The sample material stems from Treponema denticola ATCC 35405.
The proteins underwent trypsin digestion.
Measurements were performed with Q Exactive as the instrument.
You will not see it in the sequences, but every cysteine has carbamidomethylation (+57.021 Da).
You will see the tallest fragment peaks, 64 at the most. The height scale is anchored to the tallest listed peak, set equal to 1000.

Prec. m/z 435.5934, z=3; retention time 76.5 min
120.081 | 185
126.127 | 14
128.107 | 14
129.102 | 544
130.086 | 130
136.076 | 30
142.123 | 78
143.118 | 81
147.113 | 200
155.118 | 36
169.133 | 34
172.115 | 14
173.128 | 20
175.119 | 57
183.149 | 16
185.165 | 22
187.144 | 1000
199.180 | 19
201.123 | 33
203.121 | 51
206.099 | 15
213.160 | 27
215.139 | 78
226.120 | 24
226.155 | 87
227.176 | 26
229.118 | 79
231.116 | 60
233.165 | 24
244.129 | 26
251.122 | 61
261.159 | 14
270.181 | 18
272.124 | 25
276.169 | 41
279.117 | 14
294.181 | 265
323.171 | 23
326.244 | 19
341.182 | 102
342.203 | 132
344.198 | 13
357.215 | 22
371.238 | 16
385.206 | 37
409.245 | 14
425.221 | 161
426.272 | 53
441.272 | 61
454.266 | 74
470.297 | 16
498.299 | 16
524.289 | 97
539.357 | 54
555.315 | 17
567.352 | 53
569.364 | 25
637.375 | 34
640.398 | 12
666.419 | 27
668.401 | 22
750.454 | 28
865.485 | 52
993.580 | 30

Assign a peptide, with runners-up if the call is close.
TLPKDLLVMFK - 0.99

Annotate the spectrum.
147.113 [y1]; 294.181 [y2]; 425.221 [y3]; 524.289 [y4]; 637.375 [y5]; 750.454 [y6]; 865.485 [y7]; 993.580 [y8]; 215.139 [b2]; 555.315 [b5]; 668.401 [b6]; 129.102 [y1-H2O]; 130.086 [y1-NH3]; 276.169 [y2-H2O]; 187.144 [a2]; 185.165 [LV-CO internal]; 199.180 [LL-CO internal]; 201.123 [DL-CO internal]; 203.121 [VM-CO internal]; 213.160 [LV internal]; 226.155 [PK internal]; 227.176 [LL internal]; 229.118 [DL internal]; 231.116 [VM internal]; 244.129 [KD internal]; 251.122 [MF-CO internal]; 279.117 [MF internal]; 326.244 [LLV internal]; 341.182 [PKD internal]; 342.203 [DLL internal]; 344.198 [LVM internal]; 357.215 [KDL internal]; 441.272 [DLLV internal]; 454.266 [LPKD internal]; 470.297 [KDLL internal]; 567.352 [PKDLL internal]; 666.419 [PKDLLV internal]; 120.081 [Imm-F]

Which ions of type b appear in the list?
b2, b5 and b6.